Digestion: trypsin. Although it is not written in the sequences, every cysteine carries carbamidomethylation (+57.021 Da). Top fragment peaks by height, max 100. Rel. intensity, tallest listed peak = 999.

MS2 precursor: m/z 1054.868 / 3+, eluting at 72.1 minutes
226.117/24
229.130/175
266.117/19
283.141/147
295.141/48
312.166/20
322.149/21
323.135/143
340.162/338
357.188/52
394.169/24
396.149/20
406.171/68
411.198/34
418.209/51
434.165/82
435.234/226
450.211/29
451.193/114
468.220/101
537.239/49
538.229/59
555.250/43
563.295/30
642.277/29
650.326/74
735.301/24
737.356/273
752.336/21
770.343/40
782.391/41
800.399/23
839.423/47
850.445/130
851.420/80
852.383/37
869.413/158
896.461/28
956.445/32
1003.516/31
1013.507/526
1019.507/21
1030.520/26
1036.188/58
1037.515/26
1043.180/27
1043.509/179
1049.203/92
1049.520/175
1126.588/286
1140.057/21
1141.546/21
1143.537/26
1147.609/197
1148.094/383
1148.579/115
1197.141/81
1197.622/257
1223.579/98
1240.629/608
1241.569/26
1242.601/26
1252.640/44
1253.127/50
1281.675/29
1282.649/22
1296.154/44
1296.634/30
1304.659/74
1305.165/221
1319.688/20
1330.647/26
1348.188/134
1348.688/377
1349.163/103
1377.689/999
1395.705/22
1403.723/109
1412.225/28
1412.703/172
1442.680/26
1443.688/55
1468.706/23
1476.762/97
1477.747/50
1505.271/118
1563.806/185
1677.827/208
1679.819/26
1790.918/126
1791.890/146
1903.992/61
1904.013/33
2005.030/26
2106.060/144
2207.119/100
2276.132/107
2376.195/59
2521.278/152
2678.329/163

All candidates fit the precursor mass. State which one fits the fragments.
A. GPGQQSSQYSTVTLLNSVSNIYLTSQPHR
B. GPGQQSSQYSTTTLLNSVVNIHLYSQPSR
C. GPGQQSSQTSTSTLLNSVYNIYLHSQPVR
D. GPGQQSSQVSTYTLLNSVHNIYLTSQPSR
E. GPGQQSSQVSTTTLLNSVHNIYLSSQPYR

E, i.e. GPGQQSSQVSTTTLLNSVHNIYLSSQPYR. b and y ions that find a matching peak: 10 for A, 12 for B, 10 for C, 15 for D and 32 for E.

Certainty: 99%
Marked peaks: 226.117 (internal-QP), 283.141 (internal-PGQ), 312.166 (a4), 322.149 (b4-H2O), 323.135 (b4-NH3), 340.162 (b4), 411.198 (internal-PGQQ), 418.209 (y3-NH3), 435.234 (y3), 450.211 (b5-H2O), 451.193 (b5-NH3), 468.220 (b5), 537.239 (b6-H2O), 538.229 (b6-NH3), 555.250 (b6), 563.295 (y4), 642.277 (b7), 650.326 (y5), 737.356 (y6), 752.336 (b8-H2O), 770.343 (b8), 782.391 (y13++), 839.423 (y14++), 850.445 (y7), 852.383 (b9-NH3), 869.413 (b9), 956.445 (b10), 1013.507 (y8), 1049.203 (precursor-NH3+++), 1126.588 (y9), 1147.609 (y20++), 1148.579 (b22-NH3++), 1197.141 (y21++), 1240.629 (y10), 1241.569 (b13-H2O), 1252.640 (y22-NH3++), 1296.154 (y23-NH3++), 1304.659 (y23++), 1305.165 (y23++ M+1), 1348.188 (y24++), 1348.688 (y24++ M+1), 1377.689 (y11), 1403.723 (y25-NH3++), 1412.225 (y25++), 1468.706 (b15-NH3), 1476.762 (y12), 1563.806 (y13), 1677.827 (y14), 1790.918 (y15), 1903.992 (y16), 2005.030 (y17), 2106.060 (y18), 2207.119 (y19), 2276.132 (y20-H2O), 2376.195 (y21-NH3), 2521.278 (y22), 2678.329 (y24-NH3)